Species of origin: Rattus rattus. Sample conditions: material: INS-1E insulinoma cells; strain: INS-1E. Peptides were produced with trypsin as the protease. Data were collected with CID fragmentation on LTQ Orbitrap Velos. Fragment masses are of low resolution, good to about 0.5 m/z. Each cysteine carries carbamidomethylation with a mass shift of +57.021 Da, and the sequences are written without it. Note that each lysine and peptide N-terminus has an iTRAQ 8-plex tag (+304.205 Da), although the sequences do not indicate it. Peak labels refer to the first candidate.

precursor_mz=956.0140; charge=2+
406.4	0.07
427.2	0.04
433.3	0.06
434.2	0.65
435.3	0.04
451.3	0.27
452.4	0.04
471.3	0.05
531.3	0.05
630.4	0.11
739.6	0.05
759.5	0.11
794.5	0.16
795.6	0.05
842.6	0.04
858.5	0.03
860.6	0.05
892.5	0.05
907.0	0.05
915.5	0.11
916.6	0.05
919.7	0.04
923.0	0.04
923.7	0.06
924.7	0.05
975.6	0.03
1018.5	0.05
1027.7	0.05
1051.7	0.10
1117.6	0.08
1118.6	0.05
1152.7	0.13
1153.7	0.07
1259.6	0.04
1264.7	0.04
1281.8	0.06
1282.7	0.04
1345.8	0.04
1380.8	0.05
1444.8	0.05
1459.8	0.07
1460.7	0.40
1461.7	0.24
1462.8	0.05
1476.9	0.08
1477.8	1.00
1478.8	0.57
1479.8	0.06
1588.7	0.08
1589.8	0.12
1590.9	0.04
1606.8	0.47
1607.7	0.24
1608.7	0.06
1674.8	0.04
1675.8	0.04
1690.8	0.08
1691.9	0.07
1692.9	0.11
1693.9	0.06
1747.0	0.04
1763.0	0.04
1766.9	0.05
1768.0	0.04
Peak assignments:
406.4 a1
433.3 y1-H2O
434.2 b1
435.3 b1 isotope
451.3 y1
452.4 y1 isotope
531.3 b2
630.4 b3
739.6 y11^2
759.5 b4
794.5 y4
795.6 y4 isotope
842.6 b5-H2O
860.6 b5
1018.5 b7
1051.7 y7
1117.6 b8
1118.6 b8 isotope
1152.7 y8
1153.7 y8 isotope
1264.7 y9-NH3
1281.8 y9
1282.7 y9 isotope
1345.8 b10
1380.8 y10
1459.8 y11-H2O
1460.7 b11
1461.7 b11 isotope
1477.8 y11
1478.8 y11 isotope
Ranked matches:
#1 EPVETTGVNNDK [very high]
Modified residues: only the fixed ones
Elemental formula: C67[13C]14H135N21[15N]2O29
Calculated mass: 1910.0206 Da
Error: -3.8 ppm
Share of listed intensity explained: 65%
Bond coverage: 9 of 11
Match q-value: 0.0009
Precursor neutral mass: 1910.013 Da
Order not fixed by the main ion series: T6-G7